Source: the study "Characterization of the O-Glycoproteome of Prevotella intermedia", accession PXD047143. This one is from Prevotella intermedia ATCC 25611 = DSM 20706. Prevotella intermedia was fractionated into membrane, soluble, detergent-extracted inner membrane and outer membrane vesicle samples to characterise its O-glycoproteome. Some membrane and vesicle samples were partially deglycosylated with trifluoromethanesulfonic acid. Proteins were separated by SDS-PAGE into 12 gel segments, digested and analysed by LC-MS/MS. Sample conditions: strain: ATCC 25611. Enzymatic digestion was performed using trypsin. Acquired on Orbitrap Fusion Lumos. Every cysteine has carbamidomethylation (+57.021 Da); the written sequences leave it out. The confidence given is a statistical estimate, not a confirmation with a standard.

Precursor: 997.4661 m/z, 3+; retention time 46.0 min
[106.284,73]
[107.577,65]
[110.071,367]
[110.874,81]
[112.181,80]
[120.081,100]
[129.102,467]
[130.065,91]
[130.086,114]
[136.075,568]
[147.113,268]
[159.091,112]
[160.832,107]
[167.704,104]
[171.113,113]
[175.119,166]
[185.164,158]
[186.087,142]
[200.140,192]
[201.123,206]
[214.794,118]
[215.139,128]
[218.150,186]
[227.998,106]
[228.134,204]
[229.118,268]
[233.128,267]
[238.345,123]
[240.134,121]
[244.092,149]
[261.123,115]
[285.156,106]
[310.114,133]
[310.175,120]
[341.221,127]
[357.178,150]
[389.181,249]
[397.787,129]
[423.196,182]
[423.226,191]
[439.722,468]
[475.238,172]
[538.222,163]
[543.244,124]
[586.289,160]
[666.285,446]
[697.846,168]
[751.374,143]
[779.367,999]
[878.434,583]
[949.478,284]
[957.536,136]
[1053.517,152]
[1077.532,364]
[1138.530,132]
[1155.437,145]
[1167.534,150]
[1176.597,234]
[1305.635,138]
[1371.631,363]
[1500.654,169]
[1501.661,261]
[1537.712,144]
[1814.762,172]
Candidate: HGDIDAGIVAQVEGQEGFDSEHLYFEK, confident, 99%
Chemical formula: C132H192N34O46; Calculated mass: 2989.3730 Da; Precursor mass error: +1.2 ppm; Cleavages seen: 16 of 26; Observed mass: 2989.376 Da; Residues whose order the peaks leave open: H1-D3, A6-G7, G14-Q15, G17-F18, D19-L23, F25-E26
Fragment assignments:
[106.284,73] unknown
[107.577,65] unknown
[110.071,367] imm. H
[110.874,81] unknown
[112.181,80] unknown
[120.081,100] imm. F
[129.102,467] y1-H2O
[130.065,91] unknown
[130.086,114] y1-NH3
[136.075,568] imm. Y
[147.113,268] y1
[159.091,112] unknown
[160.832,107] unknown
[167.704,104] unknown
[171.113,113] int. GI
[175.119,166] unknown
[185.164,158] unknown
[186.087,142] int. GQ
[200.140,192] int. QV-CO
[201.123,206] int. DI-CO
[214.794,118] unknown
[215.139,128] unknown
[218.150,186] unknown
[227.998,106] unknown
[228.134,204] int. QV
[229.118,268] int. DI
[233.128,267] unknown
[238.345,123] unknown
[240.134,121] unknown
[244.092,149] int. DAG
[261.123,115] unknown
[285.156,106] unknown
[310.114,133] b3
[310.175,120] unknown
[341.221,127] int. AGIV
[357.178,150] int. QVE
[389.181,249] unknown
[397.787,129] unknown
[423.196,182] b4
[423.226,191] y3
[439.722,468] b9 2+
[475.238,172] b10 2+
[538.222,163] b5
[543.244,124] unknown
[586.289,160] y4
[666.285,446] b7
[697.846,168] unknown
[751.374,143] a8
[779.367,999] b8
[878.434,583] b9
[949.478,284] b10
[957.536,136] unknown
[1053.517,152] unknown
[1077.532,364] b11
[1138.530,132] unknown
[1155.437,145] unknown
[1167.534,150] y9
[1176.597,234] b12
[1305.635,138] b13
[1371.631,363] y11
[1500.654,169] y12
[1501.661,261] y12 isotope
[1537.712,144] unknown
[1814.762,172] y15